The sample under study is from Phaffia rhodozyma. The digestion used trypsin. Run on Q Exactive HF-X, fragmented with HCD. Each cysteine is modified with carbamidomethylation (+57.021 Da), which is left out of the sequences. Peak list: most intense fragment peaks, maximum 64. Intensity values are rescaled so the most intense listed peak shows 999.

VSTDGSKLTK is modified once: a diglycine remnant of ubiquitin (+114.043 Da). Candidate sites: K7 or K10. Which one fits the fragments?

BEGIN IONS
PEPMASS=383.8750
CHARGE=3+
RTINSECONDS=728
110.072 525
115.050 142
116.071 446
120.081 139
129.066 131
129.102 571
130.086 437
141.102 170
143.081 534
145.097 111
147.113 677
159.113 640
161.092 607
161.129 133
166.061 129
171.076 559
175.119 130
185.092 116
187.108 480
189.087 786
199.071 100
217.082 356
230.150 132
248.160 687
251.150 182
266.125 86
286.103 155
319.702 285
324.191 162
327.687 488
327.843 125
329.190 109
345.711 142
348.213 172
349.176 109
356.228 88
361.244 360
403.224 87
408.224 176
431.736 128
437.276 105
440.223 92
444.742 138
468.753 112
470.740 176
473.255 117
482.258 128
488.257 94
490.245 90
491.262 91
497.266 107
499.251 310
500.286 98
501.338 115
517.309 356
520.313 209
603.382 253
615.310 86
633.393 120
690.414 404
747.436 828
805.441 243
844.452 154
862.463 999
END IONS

The location is K7: VSTDGSK(+114.04)LTK. On the basis of y1 at 147.113, y2 at 248.160 and y3 at 361.244, the site that fits is K7, not K10.

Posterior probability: 99%
What each peak is: {"y2-17(2+)": 116.071, "y1-18": 129.102, "y1-17": 130.086, "y1": 147.113, "a2": 159.113, "internal ST-28": 161.092, "internal ST-18": 171.076, "b2": 187.108, "internal ST": 189.087, "internal TD-18": 199.071, "internal TD": 217.082, "y2-18": 230.150, "y2": 248.160, "y5(2+)": 345.711, "internal K(+114.04)L": 356.228, "y3": 361.244, "y7(2+)": 431.736, "y8-18(2+)": 473.255, "y8(2+)": 482.258, "internal GSK(+114.04)L": 500.286, "y4": 603.382, "y5": 690.414, "y6": 747.436, "y7-18": 844.452, "y7": 862.463}